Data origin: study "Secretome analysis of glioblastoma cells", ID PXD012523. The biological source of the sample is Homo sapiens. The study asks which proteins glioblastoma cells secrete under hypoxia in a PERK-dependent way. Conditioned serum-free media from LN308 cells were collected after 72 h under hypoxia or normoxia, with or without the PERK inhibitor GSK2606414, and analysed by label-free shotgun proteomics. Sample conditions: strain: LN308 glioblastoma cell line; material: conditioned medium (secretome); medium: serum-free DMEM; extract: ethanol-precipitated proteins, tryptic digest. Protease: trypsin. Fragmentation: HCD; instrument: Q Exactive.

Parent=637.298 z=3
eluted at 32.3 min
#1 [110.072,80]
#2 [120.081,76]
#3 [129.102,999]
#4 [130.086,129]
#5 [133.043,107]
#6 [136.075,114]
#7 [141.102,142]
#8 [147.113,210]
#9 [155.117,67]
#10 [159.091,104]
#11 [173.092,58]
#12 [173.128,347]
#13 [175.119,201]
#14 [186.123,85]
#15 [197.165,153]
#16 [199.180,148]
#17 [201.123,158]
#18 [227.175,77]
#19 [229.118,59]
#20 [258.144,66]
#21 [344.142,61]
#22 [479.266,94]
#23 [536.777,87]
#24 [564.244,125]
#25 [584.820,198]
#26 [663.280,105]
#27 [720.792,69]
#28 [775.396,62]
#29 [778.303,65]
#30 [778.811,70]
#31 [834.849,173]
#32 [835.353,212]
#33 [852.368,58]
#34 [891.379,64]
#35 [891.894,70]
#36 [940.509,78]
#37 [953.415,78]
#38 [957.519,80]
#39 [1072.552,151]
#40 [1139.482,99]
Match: KILDDWGETC(+57.02)KGC(+57.02)AEK
Probability: 99%
Formula: C80H128N22O28S2; Theoretical neutral mass: 1908.8710 Da; Cleavages seen: 10 of 15; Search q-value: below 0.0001; Protein match: Mesencephalic astrocyte-derived neurotrophic factor (MANF, P55145); Protein's organism: Homo sapiens; Neutral mass: 1908.872 Da
Identified fragments:
m/z 129.102: y1-H2O
m/z 835.353: y7-NH3
m/z 147.113: y1
m/z 834.849: y14++
m/z 130.086: y1-NH3
m/z 564.244: y5
m/z 133.043: imm. C(cam)
m/z 663.280: y11++
m/z 159.091: imm. W
m/z 1139.482: y10
m/z 953.415: y8
m/z 778.811: y13++ M+1
m/z 720.792: y12++
m/z 258.144: y2-H2O
m/z 778.303: y13++
m/z 891.379: y15++
m/z 344.142: LDD internal
m/z 852.368: y7